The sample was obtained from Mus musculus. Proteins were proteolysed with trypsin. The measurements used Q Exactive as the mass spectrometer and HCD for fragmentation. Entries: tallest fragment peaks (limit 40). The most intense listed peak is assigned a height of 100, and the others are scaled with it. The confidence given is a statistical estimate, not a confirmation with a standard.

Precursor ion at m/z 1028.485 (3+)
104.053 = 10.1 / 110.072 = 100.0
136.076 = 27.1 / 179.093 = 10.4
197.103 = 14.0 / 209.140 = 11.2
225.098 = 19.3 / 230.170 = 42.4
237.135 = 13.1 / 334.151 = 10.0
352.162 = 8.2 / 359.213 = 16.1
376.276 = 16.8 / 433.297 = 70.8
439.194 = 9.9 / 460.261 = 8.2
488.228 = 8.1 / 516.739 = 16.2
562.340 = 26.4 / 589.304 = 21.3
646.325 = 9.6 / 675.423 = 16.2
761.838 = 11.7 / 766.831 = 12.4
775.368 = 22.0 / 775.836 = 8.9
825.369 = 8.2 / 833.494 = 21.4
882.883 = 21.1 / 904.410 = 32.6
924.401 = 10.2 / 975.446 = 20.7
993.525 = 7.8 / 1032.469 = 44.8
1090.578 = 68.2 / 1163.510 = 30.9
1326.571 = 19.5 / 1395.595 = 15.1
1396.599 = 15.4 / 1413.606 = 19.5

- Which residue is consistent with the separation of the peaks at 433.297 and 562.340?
  Gap of 129.043 observed, consistent with residue mass 129.043 for glutamate (E).

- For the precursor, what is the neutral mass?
  3082.433 Da, found by subtracting 1.00728 from the m/z and multiplying the difference by 3.

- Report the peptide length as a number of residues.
  Peptide length = 24 residues.

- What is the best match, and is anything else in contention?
  [TMT6plex]-ETEGEEAGMYSHVDTQPC[Carbamidomethyl]GTLEGK[TMT6plex] [99%]

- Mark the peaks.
  376.276 [y1 +K[TMT6plex]]; 433.297 [y2 +G]; 562.340 [y3 +E]; 675.423 [y4 +L]; 833.494 [y6 +GT]; 993.525 [y7 +C[Carbamidomethyl]]; 1090.578 [y8 +P]; 359.213 [b1 +[TMT6plex]-E]; 460.261 [b2 +T]; 589.304 [b3 +E]; 646.325 [b4 +G]; 775.368 [b5 +E]; 904.410 [b6 +E]; 975.446 [b7 +A]; 1032.469 [b8 +G]; 1163.510 [b9 +M]; 1326.571 [b10 +Y]; 1413.606 [b11 +S]; 775.836 [b12²⁺ +H]; 825.369 [b13²⁺ +V]; 882.883 [b14²⁺ +D]; 1395.595 [b11-H2O]; 766.831 [b12-H2O²⁺]; 924.401 [b15-H2O²⁺]; 197.103 [internal SH-CO]; 209.140 [internal HV-CO]; 225.098 [internal SH]; 237.135 [internal HV]; 352.162 [internal HVD]; 439.194 [internal SHVD]; 104.053 [imm. M]; 110.072 [imm. H]; 136.076 [imm. Y]; 230.170 [cleaved tag]; 1396.599 [b11-H2O+i]

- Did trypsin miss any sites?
  No site was missed.